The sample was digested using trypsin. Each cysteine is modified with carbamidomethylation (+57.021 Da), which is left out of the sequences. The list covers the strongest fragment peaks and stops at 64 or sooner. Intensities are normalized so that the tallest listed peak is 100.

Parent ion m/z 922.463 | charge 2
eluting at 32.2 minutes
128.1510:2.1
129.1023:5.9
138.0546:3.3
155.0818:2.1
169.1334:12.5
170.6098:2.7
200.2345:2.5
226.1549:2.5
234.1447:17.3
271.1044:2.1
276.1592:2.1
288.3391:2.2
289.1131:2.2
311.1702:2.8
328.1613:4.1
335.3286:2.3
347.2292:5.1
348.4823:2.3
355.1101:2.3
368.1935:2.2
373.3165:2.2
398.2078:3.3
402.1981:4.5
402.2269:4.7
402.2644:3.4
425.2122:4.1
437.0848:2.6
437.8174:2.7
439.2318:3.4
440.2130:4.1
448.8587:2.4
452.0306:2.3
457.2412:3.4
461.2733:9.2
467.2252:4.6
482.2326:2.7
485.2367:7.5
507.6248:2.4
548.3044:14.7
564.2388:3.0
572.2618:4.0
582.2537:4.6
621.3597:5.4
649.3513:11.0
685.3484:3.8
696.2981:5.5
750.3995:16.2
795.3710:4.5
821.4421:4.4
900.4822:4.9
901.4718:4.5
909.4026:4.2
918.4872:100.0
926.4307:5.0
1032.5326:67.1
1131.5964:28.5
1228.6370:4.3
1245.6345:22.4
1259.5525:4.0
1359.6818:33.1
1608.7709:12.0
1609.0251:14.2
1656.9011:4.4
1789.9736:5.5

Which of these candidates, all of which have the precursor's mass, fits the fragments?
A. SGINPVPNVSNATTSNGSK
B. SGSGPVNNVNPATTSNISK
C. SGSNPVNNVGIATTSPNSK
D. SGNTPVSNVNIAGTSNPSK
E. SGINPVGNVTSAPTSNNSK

(B)
Per candidate, the matched b and y ions number 2 for A, 15 for B, 3 for C, 1 for D and 1 for E.

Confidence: 0.99
Fragment annotation:
y1-H2O: 129.1023
int. GP: 155.0818
y2: 234.1447
b4-H2O: 271.1044
b4: 289.1131
int. PVN: 311.1702
int. VNN: 328.1613
y3: 347.2292
int. GPVN: 368.1935
int. SNIS: 402.1981
int. PVNN: 425.2122
a6: 457.2412
y4: 461.2733
b6-H2O: 467.2252
b6: 485.2367
y5: 548.3044
b7-NH3: 582.2537
y6: 649.3513
b8-NH3: 696.2981
y7: 750.3995
b9-NH3: 795.3710
y8: 821.4421
y9-H2O: 900.4822
y9-NH3: 901.4718
b10-NH3: 909.4026
y9: 918.4872
b10: 926.4307
y10: 1032.5326
y11: 1131.5964
y12: 1245.6345
y13: 1359.6818